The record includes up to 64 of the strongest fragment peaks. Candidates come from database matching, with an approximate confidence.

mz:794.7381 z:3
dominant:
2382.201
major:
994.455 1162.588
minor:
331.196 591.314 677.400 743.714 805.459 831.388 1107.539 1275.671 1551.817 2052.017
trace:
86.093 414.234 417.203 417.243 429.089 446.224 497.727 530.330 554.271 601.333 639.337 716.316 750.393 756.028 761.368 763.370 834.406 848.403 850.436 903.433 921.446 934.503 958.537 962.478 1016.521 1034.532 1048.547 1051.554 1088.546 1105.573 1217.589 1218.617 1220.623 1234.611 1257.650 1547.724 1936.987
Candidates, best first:
* SIDNPHVASLQIIYGDNVDPSK 90%
Chemical formula: C104H164N28O36
Precursor mass error: +2.6 ppm
Explained intensity: 75%
Bond coverage: 10 of 21
From protein: S-adenosylmethionine synthetase (CPM_0006, A0A1N5RYP3)
Position in protein: 348-369
Taxon: Cuniculiplasma divulgatum
Matched peaks: {"y3": 331.196, "y4": 446.224, "y9^2": 497.727, "y10^2": 554.271, "b7": 763.370, "y8": 831.388, "b8": 834.406, "b9-18": 903.433, "b9": 921.446, "y9": 994.455, "b10-18": 1016.521, "b10": 1034.532, "y10": 1107.539, "b11": 1162.588, "y11": 1220.623, "b12-18": 1257.650, "b12": 1275.671, "b14": 1551.817, "b18": 1936.987, "b19": 2052.017, "precursor": 2382.201}

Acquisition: The sample under study is from Cuniculiplasma divulgatum. The sample: strain: S5 (JCM 30642T); material: cells; medium: modified DSMZ medium 88. Proteolytic enzyme: trypsin.